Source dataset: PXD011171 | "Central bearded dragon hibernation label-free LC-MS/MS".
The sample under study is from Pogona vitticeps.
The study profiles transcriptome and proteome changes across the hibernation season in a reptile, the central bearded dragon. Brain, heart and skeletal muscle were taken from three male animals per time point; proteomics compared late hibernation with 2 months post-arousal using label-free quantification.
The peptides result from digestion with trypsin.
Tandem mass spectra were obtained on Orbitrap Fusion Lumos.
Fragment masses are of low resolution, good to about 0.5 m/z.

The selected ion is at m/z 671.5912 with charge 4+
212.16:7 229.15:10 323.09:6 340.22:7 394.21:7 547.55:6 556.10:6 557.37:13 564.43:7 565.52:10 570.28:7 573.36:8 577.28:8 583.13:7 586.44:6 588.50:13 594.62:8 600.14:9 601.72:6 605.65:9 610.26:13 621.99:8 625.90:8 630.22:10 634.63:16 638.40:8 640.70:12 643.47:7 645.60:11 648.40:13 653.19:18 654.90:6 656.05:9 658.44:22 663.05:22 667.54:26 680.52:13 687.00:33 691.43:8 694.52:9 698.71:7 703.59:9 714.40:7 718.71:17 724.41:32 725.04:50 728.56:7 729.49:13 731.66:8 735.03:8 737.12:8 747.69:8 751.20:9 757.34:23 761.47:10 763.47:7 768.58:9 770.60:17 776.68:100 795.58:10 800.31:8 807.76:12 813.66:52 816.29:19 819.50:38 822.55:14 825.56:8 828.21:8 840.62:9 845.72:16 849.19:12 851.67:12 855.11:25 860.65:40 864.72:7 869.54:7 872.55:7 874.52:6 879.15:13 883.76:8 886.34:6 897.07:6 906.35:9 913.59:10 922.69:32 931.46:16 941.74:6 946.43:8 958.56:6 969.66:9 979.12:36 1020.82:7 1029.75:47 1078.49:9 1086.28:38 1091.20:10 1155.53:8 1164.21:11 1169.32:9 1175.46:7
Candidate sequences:
1. NNQGVLTLSIRKPSPFDSATYSC[+57.0215]K - near certain, 99%
Modified residues: carbamidomethylation on C23
Calculated monoisotopic mass: 2682.3435 Da
Matched intensity: 42%
Cleavages seen: 16 of 23
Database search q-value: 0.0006
Source protein: Myosin-binding protein C, fast-type isoform X1 (MYBPC2, A0A6J0UT60)
Location: 1100-1123
Protein's organism: Pogona vitticeps
Marked peaks: {"b2-NH3": 212.16, "b2": 229.15, "b3-NH3": 340.22, "y3": 394.21, "y4": 557.37, "y10++": 588.50, "y5": 658.44, "b12++": 663.05, "y12++": 680.52, "y18+++": 687.00, "y19+++": 724.41, "y6": 729.49, "y21+++": 776.68, "y7": 816.29, "y22+++": 819.50, "y14++ or b8-H2O": 822.55, "b8": 840.62, "y15++": 879.15, "y16++": 922.69, "y8": 931.46, "y17++": 979.12, "y18++": 1029.75, "y9": 1078.49, "y19++": 1086.28, "y21++": 1164.21, "y10": 1175.46}